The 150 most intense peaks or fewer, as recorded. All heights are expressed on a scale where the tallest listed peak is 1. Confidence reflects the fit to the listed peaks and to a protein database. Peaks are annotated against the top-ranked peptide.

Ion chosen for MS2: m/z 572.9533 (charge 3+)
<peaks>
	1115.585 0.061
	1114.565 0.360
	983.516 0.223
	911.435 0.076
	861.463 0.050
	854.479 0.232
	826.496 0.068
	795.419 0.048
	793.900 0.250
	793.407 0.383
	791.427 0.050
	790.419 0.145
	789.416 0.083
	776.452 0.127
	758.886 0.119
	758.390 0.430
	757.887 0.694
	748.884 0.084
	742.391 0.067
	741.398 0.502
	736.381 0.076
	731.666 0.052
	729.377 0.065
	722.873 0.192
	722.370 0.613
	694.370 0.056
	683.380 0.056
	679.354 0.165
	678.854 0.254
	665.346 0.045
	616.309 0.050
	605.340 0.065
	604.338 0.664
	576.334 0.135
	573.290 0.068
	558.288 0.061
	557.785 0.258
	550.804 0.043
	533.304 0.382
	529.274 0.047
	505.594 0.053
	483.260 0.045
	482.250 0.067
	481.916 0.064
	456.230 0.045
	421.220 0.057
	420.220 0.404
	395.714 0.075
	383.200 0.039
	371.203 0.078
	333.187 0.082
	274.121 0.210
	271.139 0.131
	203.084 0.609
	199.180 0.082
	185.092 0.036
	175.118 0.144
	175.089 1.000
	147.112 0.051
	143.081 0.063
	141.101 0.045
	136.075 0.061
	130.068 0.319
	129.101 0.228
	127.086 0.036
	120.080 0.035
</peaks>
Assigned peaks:
175.12  y1+
333.19  y3+
420.22  y4+
533.30  y5+
604.34  y6+
741.40  y7+
371.20  y7++
854.48  y8+
983.52  y9+
1114.57  y10+
557.79  y10++
678.85  y11++
722.37  y12++
481.92  y12+++
757.89  y13++
505.59  y13+++
793.41  y14++
529.27  y14+++
203.08  b2+
274.12  b3+
483.26  y9-H2O++
748.88  y13-H2O++
175.09  a2+
143.08  internal-AA
616.31  internal-K[+114.0429]MEL
421.22  y4+ 13C
482.25  y12+++ 13C
558.29  y10++ 13C
605.34  y6+ 13C
679.35  y11++ 13C
722.87  y12++ 13C
758.39  y13++ 13C
758.89  y13++ 13C2
ID: MAASK[+114.0429]MELHALSTGR, 0.99
Elemental formula: C70H121N23O23S2; Mass error: -3.9 ppm; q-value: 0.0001; Source protein: Proteasome subunit beta type-10 (Psmb10, O35955); Position in protein: 97-111; Neutral mass: 1715.838 Da

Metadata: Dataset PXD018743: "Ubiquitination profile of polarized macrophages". Species: Mus musculus. Conditions of this sample: material: macrophages; treatment: interleukin-4; extract: K-ε-GG ubiquitin remnant peptide enrichment. Digested with trypsin. These are HCD spectra acquired on Q Exactive.